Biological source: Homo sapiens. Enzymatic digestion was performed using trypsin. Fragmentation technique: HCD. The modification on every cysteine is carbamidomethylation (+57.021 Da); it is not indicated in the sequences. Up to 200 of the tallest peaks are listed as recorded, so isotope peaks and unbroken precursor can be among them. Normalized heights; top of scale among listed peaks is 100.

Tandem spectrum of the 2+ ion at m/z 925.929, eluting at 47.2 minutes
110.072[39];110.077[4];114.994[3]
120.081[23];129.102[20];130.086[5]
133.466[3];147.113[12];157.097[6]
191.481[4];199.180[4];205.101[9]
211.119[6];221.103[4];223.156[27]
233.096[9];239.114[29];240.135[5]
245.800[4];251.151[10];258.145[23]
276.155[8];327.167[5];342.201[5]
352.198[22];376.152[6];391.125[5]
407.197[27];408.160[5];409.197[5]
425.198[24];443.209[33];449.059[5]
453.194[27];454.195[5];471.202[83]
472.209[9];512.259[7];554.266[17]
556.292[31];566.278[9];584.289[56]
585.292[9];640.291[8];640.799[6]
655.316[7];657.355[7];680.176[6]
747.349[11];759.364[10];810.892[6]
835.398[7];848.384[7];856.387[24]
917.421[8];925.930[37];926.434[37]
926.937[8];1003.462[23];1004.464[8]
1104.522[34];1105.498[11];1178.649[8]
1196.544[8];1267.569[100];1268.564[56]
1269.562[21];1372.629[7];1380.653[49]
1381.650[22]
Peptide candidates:
  TMTHIYTFSNTFMEK (near certain)
Monoisotopic mass: 1849.8379 Da
Matched intensity: 87%
Bonds covered: 12 of 14
Source protein: E3 ubiquitin-protein ligase TRIM69 (TRIM69, Q86WT6)
Measured neutral mass: 1849.843 Da
Order not shown by the fragments: T1-M2, S9-N10
Peaks accounted for: y10 = 1267.569 | b4 = 471.202 | y10 iso1 = 1268.564 | b5 = 584.289 | y11 = 1380.653 | immonium H = 110.072 | prec^2+ iso1 = 926.434 | prec^2+ = 925.930 | y9 = 1104.522 | a4 = 443.209 | a5 = 556.292 | TH internal = 239.114 | y3 = 407.197 | b4-18 = 453.194 | HI-28 internal = 223.156 | y7 = 856.387 | immonium F = 120.081 | y2-18 = 258.145 | y8 = 1003.462 | THI internal = 352.198 | y11 iso1 = 1381.650 | y10 iso2 = 1269.562 | y1-18 = 129.102 | y4 = 554.266 | y1 = 147.113 | b6 = 747.349 | y12^2+ = 759.364 | HI internal = 251.151 | a2 = 205.101 | b5-18 = 566.278 | b5 iso1 = 585.292 | b4 iso1 = 472.209 | b2 = 233.096 | b11-18^2+ = 640.291 | y2 = 276.155 | b10 = 1196.544 | prec^2+ iso2 = 926.937 | prec-17^2+ = 917.421 | y8 iso1 = 1004.464 | y5 = 655.316 | TH-28 internal = 211.119 | FME internal = 408.160 | b4-18 iso1 = 454.195 | y1-17 = 130.086 | TH-18 internal = 221.103